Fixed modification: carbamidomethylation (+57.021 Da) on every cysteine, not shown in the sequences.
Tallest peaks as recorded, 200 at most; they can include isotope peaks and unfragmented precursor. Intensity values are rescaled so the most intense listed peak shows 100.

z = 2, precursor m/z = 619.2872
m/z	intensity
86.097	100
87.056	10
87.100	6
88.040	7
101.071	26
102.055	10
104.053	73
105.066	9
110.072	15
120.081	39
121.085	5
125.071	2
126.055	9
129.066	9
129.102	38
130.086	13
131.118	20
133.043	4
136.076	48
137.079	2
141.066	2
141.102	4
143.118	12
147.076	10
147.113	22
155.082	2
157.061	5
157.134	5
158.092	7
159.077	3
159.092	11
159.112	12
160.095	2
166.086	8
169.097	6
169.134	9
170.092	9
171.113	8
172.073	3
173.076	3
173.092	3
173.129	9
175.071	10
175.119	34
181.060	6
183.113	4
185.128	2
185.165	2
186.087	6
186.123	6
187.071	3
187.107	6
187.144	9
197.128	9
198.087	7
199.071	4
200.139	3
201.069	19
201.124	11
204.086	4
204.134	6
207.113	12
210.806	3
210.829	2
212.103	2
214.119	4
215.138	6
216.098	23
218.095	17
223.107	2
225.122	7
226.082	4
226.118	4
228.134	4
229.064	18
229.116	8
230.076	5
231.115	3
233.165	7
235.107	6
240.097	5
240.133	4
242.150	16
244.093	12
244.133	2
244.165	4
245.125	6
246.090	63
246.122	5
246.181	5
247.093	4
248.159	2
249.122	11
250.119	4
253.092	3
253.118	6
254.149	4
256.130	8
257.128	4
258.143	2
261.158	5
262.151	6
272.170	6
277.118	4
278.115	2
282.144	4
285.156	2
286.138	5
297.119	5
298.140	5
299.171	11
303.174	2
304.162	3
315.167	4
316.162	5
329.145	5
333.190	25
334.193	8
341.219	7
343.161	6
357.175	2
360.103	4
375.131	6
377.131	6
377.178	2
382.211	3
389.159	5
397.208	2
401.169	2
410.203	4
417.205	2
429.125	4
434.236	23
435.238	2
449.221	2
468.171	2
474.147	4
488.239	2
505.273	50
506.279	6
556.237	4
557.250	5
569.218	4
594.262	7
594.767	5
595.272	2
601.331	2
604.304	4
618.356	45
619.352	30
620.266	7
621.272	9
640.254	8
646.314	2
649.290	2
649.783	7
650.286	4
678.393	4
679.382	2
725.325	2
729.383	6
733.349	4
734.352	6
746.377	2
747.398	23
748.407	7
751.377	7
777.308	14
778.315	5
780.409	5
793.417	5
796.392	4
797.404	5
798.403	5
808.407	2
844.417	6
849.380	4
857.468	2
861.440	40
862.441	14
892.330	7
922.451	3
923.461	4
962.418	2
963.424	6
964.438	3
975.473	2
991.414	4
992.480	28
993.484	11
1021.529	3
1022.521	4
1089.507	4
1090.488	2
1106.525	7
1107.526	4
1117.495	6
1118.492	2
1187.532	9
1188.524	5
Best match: MNMNELATASR - near certain
Modified residues: none
Chemical formula: C48H84N16O18S2
Monoisotopic mass: 1236.5591 Da
Precursor error: +0.6 ppm
Bonds covered: 9 of 10
Neutral mass: 1236.560 Da
Order not shown by the fragments: E5-L6
Peak identities:
86.097  L/I immonium
87.056  N immonium
87.100  L/I immonium M+1
102.055  E immonium
104.053  M immonium
141.066  internal AS-H2O
155.082  internal AT-H2O
157.134  internal LA-CO
158.092  y1-NH3+
159.077  internal AS
173.092  internal AT
175.119  y1+
185.128  internal LA
216.098  internal NE-CO
218.095  a2+
226.082  internal NE-H2O
229.064  b2-NH3+
244.093  internal NE
244.133  y5-H2O++
245.125  y2-NH3+
246.090  b2+
247.093  b2+ M+1
262.151  y2+
316.162  y3-NH3+
333.190  y3+
334.193  y3+ M+1
357.175  internal NEL
360.103  b3-NH3+
375.131  internal MNE
377.131  b3+
417.205  y4-NH3+
434.236  y4+
435.238  y4+ M+1
474.147  b4-NH3+
505.273  y5+
506.279  y5+ M+1
601.331  y6-NH3+
729.383  y7-H2O+
747.398  y7+
748.407  y7+ M+1
844.417  y8-NH3+
861.440  y8+
862.441  y8+ M+1
992.480  y9+
993.484  y9+ M+1
1089.507  y10-NH3+
1106.525  y10+
1107.526  y10+ M+1

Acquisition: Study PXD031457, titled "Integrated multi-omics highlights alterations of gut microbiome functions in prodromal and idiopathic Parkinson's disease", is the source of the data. Sample details: organism: human gut metagenome; material: feces. The digest was prepared with trypsin. Recorded on Q Exactive HF.